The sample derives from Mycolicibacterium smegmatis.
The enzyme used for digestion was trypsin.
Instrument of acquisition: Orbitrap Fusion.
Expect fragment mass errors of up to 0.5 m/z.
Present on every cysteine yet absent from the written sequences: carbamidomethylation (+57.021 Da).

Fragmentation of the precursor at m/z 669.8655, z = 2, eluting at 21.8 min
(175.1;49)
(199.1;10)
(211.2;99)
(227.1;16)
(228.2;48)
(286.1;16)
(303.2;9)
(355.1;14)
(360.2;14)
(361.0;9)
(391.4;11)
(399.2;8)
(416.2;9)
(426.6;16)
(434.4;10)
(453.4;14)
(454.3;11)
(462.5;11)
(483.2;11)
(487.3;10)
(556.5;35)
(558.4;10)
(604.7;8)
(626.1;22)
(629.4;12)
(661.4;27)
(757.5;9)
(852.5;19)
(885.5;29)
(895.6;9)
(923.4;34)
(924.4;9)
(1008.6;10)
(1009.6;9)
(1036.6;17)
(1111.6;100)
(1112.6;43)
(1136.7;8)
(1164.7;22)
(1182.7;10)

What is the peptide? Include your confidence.
ARPEQQAAALQR
Confidence: 99%

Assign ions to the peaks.
- 175.1: y1
- 211.2: b2-NH3
- 228.2: b2
- 286.1: y2-NH3
- 303.2: y2
- 391.4: b7(2+)
- 399.2: y3-NH3
- 416.2: y3
- 454.3: b4
- 462.5: b9(2+)
- 487.3: y4
- 556.5: y10(2+)
- 558.4: y5
- 629.4: y6
- 757.5: y7
- 852.5: b8
- 885.5: y8
- 923.4: b9
- 924.4: b9 iso1
- 1008.6: a10
- 1036.6: b10
- 1111.6: y10
- 1112.6: y10 iso1
- 1136.7: a11
- 1164.7: b11